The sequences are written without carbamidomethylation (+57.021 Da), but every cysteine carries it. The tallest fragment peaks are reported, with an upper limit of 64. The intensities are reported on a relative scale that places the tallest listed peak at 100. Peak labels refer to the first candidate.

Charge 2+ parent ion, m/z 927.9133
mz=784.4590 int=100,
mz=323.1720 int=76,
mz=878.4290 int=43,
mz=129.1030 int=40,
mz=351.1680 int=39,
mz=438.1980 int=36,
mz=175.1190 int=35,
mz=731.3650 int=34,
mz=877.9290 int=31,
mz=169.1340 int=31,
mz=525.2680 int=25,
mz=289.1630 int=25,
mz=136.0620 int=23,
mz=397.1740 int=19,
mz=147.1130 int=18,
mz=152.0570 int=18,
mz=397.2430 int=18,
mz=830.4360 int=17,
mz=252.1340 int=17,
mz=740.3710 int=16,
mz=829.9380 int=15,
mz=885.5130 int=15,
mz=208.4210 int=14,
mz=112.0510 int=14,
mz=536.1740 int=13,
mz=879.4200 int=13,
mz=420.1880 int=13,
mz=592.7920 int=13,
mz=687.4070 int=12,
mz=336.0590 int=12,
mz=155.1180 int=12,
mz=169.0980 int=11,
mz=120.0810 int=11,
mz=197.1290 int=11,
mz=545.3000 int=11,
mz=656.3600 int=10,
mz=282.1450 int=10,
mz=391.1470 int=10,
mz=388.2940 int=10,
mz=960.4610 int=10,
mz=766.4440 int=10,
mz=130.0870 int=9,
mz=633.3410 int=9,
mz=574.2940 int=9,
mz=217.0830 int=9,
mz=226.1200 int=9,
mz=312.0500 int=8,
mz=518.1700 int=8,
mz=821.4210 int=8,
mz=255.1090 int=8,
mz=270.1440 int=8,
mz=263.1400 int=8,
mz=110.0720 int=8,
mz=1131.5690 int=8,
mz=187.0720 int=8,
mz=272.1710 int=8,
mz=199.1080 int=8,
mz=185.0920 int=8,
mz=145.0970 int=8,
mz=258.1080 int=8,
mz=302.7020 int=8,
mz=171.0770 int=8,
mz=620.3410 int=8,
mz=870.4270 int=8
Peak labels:
ion	m/z
y1	147.1130
y3	388.2940
y6	687.4070
y7	784.4590
y8	885.5130
y10	1131.5690
b3	336.0590
b5	536.1740
y1-H2O	129.1030
y1-NH3	130.0870
y7-H2O	766.4440
b4-H3PO4	351.1680
b5-H3PO4	438.1980
b5-H2O	518.1700
int. PPS	282.1450
int. SSTD	391.1470
int. PPSD	397.1740
int. PPSDK	525.2680
ID: [Gln->pyro-Glu]-QGS[Phospho]ISSTDMTPPSDKLK
Match confidence: moderate
Could also be: [Gln->pyro-Glu]-QGSIS[Phospho]STDMTPPSDKLK (very low)
Positional isomers that this scan does not fully resolve.
Measured neutral mass: 1853.812 Da

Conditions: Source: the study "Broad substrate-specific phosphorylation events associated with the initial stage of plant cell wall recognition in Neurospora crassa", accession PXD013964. Sample from Neurospora crassa. Experimental condition: strain: FGSC 2489; genotype: wild type; medium: Vogel's salts, pre-grown on 2% sucrose; treatment: glucomannodextrins; dose: 2 mM; time: 2 minute; extract: IMAC phosphopeptide enrichment. Protease used: trypsin. These spectra were measured on Q Exactive.